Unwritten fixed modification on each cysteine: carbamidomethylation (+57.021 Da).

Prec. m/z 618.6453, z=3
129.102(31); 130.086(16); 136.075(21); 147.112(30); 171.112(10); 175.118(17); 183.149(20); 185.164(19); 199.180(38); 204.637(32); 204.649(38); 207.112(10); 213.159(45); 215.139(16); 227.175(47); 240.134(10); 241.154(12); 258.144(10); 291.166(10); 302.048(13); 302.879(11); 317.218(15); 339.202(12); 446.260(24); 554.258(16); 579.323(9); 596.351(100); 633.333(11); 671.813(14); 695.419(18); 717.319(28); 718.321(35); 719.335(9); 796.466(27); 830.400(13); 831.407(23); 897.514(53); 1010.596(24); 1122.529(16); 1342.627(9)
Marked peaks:
129.102,y1-H2O
130.086,y1-NH3
136.075,immonium Y
147.112,y1
317.218,y3
554.258,b9²⁺
633.333,b5
Match: (+26.02)-HLNLEYHSSMIADAVK
Confidence: speculative
Measured neutral mass: 1852.914 Da

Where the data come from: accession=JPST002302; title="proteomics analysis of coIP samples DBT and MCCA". Sample source (organism): Mus musculus. Conditions of this sample: genotype: wild type; treatment: IgG control pull-down. Proteins were subjected to digestion with trypsin. Instrument = Q Exactive; fragmentation = HCD.